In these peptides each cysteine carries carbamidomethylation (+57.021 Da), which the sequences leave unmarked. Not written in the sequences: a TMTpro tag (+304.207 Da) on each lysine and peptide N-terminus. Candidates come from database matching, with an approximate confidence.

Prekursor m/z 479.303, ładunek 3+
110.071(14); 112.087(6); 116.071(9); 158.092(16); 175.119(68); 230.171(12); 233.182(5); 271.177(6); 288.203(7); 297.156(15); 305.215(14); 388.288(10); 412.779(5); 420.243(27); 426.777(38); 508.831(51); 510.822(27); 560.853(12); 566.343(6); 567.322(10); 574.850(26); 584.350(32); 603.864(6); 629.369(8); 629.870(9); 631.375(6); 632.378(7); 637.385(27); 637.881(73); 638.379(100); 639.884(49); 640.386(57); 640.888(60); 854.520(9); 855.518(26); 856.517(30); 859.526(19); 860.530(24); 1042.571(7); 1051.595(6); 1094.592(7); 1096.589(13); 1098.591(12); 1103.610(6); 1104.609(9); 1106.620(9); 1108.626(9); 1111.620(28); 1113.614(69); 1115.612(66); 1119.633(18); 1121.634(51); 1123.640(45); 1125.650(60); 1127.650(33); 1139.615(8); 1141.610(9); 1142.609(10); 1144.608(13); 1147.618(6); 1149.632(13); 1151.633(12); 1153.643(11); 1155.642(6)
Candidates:
- DKPAQIR, very high, 99%
Chemical formula: C51[13C]14H112N14[15N]4O17 | Explained intensity: 24% | Backbone bonds with an ion: 5 of 6 | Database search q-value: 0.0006 | Source protein: T-complex protein 1 subunit delta (CCT4, P50991) | Location: 28-34 | Organism: Homo sapiens | Measured neutral mass: 1434.887 Da
Peak identities:
| m/z | ion |
|---|---|
| 112.087 | immonium R-NH3 |
| 158.092 | y1-NH3 |
| 175.119 | y1 |
| 271.177 | y2-NH3 |
| 288.203 | y2 |
| 297.156 | PAQ internal |
| 305.215 | cleaved tag |
| 420.243 | b1 |
| 426.777 | b2 2+ |
| 508.831 | y6 2+ |
| 510.822 | b4 2+ |
| 566.343 | b5-NH3 2+ |
| 567.322 | y5-NH3 |
| 574.850 | b5 2+ |
| 584.350 | y5 |

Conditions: Taxonomy: Homo sapiens. Proteolysis: trypsin. Tandem mass spectra were obtained by HCD.